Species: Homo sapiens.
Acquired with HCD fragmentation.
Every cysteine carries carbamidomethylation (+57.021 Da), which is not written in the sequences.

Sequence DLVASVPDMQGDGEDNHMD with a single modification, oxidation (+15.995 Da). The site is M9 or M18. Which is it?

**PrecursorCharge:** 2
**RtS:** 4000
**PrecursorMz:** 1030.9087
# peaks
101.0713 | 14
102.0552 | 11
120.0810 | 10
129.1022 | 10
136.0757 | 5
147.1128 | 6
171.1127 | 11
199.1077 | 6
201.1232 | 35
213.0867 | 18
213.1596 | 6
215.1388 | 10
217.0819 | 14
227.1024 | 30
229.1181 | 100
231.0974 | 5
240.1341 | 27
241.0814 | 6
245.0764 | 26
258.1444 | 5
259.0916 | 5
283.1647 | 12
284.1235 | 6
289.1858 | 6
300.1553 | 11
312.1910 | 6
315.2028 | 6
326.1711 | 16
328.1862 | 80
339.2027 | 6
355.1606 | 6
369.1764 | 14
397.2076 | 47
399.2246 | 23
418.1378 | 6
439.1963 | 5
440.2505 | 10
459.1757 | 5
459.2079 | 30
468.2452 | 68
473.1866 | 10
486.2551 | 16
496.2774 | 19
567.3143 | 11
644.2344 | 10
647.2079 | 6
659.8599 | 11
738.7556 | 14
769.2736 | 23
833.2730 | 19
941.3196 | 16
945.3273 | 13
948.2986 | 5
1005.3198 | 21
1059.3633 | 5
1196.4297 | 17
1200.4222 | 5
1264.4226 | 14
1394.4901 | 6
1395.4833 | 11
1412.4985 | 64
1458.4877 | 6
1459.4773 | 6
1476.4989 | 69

The site of modification is M18; the peptide is DLVASVPDMQGDGEDNHM(+15.99)D. Evidence: y5 at 647.2079, y7 at 833.2730 and y9 at 1005.3198. Fits M18. Does not fit M9.

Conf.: 0.99
Annotated peaks: {"imm. Q": 101.07, "imm. E": 102.06, "int VA": 171.11, "a2": 201.12, "int PD": 213.09, "int LV": 213.16, "y2-CH4SO": 217.08, "b2": 229.12, "int VAS-H2O": 240.13, "int ED": 245.08, "int VAS": 258.14, "b3": 328.19, "b4": 399.22, "y3": 418.14, "b5-H2O": 468.25, "b5": 486.26, "b6-H2O": 567.31, "int PDMQGD": 644.23, "y5": 647.21, "y13++": 738.76, "y7-CH4SO": 769.27, "y7": 833.27, "y9-CH4SO": 941.32, "y8": 948.30, "y9": 1005.32, "y11-CH4SO": 1200.42, "y11": 1264.42, "y13-CH4SO": 1412.50, "y13-H2O": 1458.49, "y13-NH3": 1459.48, "y13": 1476.50}